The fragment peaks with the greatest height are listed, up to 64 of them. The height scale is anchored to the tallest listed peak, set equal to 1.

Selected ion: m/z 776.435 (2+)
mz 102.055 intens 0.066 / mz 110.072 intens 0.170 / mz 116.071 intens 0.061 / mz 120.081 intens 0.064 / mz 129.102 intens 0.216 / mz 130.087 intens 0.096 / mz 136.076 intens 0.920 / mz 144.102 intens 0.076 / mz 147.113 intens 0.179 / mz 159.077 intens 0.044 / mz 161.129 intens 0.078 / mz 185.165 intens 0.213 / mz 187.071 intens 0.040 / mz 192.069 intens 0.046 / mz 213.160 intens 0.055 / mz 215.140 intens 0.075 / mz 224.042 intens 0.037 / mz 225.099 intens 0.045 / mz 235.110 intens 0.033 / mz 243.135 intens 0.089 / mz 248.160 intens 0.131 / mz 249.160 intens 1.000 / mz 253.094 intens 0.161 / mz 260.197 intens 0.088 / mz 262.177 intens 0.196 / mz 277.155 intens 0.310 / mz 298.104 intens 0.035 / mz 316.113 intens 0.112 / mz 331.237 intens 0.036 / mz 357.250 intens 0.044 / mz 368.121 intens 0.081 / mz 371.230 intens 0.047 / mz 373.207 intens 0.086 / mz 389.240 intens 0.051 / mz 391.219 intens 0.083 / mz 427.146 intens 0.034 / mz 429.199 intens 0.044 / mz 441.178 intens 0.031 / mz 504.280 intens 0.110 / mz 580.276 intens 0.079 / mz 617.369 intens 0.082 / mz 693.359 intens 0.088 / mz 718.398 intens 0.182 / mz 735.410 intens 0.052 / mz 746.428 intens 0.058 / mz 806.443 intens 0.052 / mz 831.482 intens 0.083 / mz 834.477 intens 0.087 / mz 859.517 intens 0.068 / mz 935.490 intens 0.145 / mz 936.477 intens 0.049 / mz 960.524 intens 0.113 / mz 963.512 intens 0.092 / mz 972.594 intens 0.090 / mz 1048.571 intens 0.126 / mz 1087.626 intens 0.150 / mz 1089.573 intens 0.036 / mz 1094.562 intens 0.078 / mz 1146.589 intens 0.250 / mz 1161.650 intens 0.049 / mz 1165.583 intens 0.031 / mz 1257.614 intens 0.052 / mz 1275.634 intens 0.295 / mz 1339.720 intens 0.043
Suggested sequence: LVDHDIIEILE[+14.0157]TK
Conf.: 85%
Competing matches: something else (prob. 15%)
Monoisotopic mass: 1550.8556 Da; Matched intensity: 30%; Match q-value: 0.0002; Source protein: ATP-dependent 6-phosphofructokinase (pfkA, O34529); Position in protein: 291-303; Species: Bacillus subtilis; Observed mass: 1550.855 Da; Order taken from the database: L1-V2, D3-H4
Fragment annotation: imm(E) at 102.055 | imm(H) at 110.072 | y1-18 at 129.102 | y1-17 at 130.087 | y1 at 147.113 | a2 at 185.165 | b2 at 213.160 | y2 at 248.160 | DHD internal at 368.121 | y3-18 at 373.207 | y3 at 391.219 | b5 at 580.276 | b6 at 693.359 | y6 at 746.428 | b7 at 806.443 | y7 at 859.517 | b8 at 935.490 | y8 at 972.594 | b9 at 1048.571 | y9 at 1087.626 | b10 at 1161.650 | y11 at 1339.720

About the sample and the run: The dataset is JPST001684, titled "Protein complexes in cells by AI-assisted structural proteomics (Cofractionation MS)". Species of origin: Bacillus subtilis subsp. subtilis str. 168. Experimental condition: strain: 168. The digestion used trypsin. Instrument | Q Exactive.